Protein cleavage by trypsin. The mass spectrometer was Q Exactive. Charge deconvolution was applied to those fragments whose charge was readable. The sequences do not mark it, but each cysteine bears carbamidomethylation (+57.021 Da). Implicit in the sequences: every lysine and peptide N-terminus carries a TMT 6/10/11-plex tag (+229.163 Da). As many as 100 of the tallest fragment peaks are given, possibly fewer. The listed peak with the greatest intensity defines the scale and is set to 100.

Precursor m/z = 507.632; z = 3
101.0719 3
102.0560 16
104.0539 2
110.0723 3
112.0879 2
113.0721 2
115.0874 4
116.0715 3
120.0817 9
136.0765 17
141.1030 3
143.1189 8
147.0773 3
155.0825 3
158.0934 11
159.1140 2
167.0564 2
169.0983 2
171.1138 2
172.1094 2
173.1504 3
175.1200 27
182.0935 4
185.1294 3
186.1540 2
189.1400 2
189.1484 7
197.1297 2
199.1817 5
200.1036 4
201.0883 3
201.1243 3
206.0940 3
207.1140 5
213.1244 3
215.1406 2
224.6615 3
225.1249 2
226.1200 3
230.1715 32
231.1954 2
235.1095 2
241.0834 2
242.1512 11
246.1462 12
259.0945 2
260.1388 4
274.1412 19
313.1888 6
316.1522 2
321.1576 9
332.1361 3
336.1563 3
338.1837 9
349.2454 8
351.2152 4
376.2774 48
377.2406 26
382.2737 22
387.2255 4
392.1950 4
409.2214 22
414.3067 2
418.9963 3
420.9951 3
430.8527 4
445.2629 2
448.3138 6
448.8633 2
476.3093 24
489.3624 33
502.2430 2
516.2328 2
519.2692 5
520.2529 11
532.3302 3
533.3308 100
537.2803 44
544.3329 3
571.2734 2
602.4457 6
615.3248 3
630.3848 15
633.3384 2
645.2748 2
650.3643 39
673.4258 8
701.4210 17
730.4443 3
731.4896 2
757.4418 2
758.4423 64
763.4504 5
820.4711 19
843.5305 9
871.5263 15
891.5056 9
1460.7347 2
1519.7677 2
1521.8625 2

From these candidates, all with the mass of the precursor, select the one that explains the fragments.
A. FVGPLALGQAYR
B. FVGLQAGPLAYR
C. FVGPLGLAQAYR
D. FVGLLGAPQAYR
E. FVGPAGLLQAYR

Answer: E
Count the b and y ions that match: 9 for A, 6 for B, 9 for C, 7 for D and 15 for E.

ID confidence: confident
Fragment ions: imm. Q (101.0719), imm. R-NH3 (112.0879), imm. F (120.0817), imm. Y (136.0765), PA-CO internal (141.1030), GL-CO internal (143.1189), GP internal (155.0825), y1-NH3 (158.0934), PA internal (169.0983), GL internal (171.1138), QA-CO internal (172.1094), y1 (175.1200), QA internal (200.1036), AY-CO internal (207.1140), GPA internal (226.1200), tag ion (230.1715), AY internal (235.1095), LQ internal (242.1512), LQA internal (313.1888), y2-NH3 (321.1576), y2 (338.1837), a1 (349.2454), b1 (377.2406), y3-NH3 (392.1950), y3 (409.2214), a2 (448.3138), b2 (476.3093), y4-H2O (519.2692), y4-NH3 (520.2529), b3 (533.3308), y4 (537.2803), b4 (630.3848), y5-NH3 (633.3384), y5 (650.3643), a5 (673.4258), b5 (701.4210), a6 (730.4443), b6 (758.4423), y6 (763.4504), y7 (820.4711), a7 (843.5305), b7 (871.5263), y8 (891.5056)